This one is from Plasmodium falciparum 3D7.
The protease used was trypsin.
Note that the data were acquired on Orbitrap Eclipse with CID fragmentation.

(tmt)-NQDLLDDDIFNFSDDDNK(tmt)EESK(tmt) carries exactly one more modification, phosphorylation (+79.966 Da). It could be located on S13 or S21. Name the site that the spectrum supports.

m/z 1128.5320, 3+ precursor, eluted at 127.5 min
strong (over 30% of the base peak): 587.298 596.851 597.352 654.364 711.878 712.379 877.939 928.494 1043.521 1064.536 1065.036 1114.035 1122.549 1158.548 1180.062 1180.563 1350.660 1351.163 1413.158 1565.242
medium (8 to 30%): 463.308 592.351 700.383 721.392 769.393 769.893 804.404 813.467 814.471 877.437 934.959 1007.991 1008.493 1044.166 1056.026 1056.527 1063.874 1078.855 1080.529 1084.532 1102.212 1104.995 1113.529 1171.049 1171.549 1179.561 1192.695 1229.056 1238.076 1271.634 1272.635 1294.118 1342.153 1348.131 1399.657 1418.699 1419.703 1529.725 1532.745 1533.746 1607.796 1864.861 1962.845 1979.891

The site turns out to be S13: (tmt)-NQDLLDDDIFNFS(ph)DDDNK(tmt)EESK(tmt). Localization to S13 is in line with y(6)^2 at 596.851, y(7)^2 at 654.364 and y(8)^2 at 711.878; localization to S21 is not.

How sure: secure
Peak annotations: 463.308 y(2); 587.298 b(3); 592.351 y(3); 596.851 y(6)^2; 597.352 y(6)^2 isotope; 654.364 y(7)^2; 700.383 b(4); 711.878 y(8)^2; 712.379 y(8)^2 isotope; 721.392 y(4); 769.393 y(9)^2; 769.893 y(9)^2 isotope; 813.467 b(5); 877.437 y(11)-H3PO4^2; 877.939 y(11)-H3PO4^2 isotope; 928.494 b(6); 1007.991 y(13)-H3PO4^2; 1008.493 y(13)-H3PO4^2 isotope; 1043.521 b(7); 1064.536 y(14)-H3PO4^2; 1113.529 y(14)^2; 1114.035 y(14)^2 isotope; 1158.548 b(8); 1179.561 y(16)-H3PO4^2; 1180.062 y(16)-H3PO4^2 isotope; 1180.563 y(16)-H3PO4^2 2nd isotope; 1192.695 y(6); 1271.634 b(9); 1272.635 b(9) isotope; 1418.699 b(10); 1419.703 b(10) isotope; 1532.745 b(11); 1533.746 b(11) isotope